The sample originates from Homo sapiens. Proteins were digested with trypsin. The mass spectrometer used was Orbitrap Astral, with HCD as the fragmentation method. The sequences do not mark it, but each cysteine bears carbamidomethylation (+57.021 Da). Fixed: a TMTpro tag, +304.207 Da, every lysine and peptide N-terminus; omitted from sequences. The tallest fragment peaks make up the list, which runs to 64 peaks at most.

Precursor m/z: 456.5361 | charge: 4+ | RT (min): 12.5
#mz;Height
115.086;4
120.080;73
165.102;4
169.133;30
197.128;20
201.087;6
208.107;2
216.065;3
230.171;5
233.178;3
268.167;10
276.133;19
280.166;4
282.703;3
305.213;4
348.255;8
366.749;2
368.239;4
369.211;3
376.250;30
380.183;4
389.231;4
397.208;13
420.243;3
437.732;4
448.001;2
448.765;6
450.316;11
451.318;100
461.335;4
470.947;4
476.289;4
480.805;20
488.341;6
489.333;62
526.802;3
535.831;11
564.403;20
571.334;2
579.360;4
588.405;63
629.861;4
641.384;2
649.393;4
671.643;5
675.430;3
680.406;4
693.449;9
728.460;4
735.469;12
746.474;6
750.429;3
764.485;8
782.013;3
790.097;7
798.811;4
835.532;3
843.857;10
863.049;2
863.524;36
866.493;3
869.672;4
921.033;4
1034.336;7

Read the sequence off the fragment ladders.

In neutral form, the 4+ precursor at m/z 456.5361 has a mass of 1822.115 Da.

Start at 19.018 (water plus a proton) and follow the y series from the C-terminus:
y1 451.318: +432.300 = K(+304.21)
y2 564.403: +113.085 = L/I
y3 693.449: +129.046 = E
y4 764.485: +71.036 = A
Remaining mass between the last y ion and MH+: 1058.64 = an unresolved gap

Reading the b ions from the N-terminus, with a proton (1.007) as the start:
b1 376.250: +375.243 = A with the terminal +304.21
b2 489.333: +113.083 = L/I
b3 588.405: +99.072 = V
b4 735.469: +147.064 = F
b5 863.524: +128.055 = Q

The complement of y 764.485 lies 196.12 from b 863.524: possibly P + V (order not shown)

These singly charged ions give only part of the sequence: ALVFQ[196.12]AELK. L = Leu or Ile.

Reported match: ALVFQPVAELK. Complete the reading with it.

PV weighs 196.121, for the gap of 196.12.
Calculated mass 1822.121 Da; observed 1822.115 Da.

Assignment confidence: very high
Identified fragments: 451.318: y1, 564.403: y2, 282.703: y2^2, 693.449: y3, 764.485: y4, 480.805: y6^2, 376.250: b1, 489.333: b2, 588.405: b3, 735.469: b4, 863.524: b5, 675.430: y3-H2O, 746.474: y4-H2O, 535.831: y7-H2O^2, 348.255: a1, 461.335: a2, 835.532: a5, 169.133: internal PV-CO, 197.128: internal PV, 201.087: internal AE, 268.167: internal PVA, 276.133: internal FQ, 397.208: internal PVAE, 120.080: F immonium, 305.213: tag ion